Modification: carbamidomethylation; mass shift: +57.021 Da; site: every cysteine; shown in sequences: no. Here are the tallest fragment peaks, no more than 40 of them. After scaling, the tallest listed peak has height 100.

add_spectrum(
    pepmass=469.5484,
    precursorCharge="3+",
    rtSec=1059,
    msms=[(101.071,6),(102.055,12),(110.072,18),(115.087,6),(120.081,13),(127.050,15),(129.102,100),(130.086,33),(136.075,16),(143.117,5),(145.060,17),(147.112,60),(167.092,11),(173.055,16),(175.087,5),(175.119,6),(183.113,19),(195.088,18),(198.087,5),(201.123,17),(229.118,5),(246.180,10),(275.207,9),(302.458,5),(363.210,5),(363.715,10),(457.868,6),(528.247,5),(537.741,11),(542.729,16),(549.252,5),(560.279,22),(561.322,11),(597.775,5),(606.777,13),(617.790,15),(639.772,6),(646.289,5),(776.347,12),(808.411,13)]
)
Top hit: DGDDDEAKESVVK (0.90)
Modified residues: none; Elemental formula: C56H91N15O27; Calculated monoisotopic mass: 1405.6209 Da; Precursor mass error: +1.8 ppm; Matched intensity: 50%; Source protein: Enolase-phosphatase E1 (A0A7M7Q3N3); Protein positions: 85-97; Species: Nasonia vitripennis; Neutral mass: 1405.623 Da; Order not shown by the fragments: D1-G2, D4-K8, E9-V11
Peaks accounted for:
  147.11 y1 +K
  246.18 y2 +V
  561.32 y5 +ESV
  560.28 y10^2
  617.79 y11^2 +D
  173.06 b2 +DG
  129.10 y1-18
  130.09 y1-17
  145.06 a2
  102.06 E immonium

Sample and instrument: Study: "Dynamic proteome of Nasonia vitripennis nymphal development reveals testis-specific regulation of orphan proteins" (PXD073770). Sample species: Nasonia vitripennis. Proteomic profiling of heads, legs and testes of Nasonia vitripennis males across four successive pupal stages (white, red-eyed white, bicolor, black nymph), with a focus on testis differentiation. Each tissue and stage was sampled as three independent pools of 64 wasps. The protease here was trypsin. Tandem mass spectra were obtained on Q Exactive HF.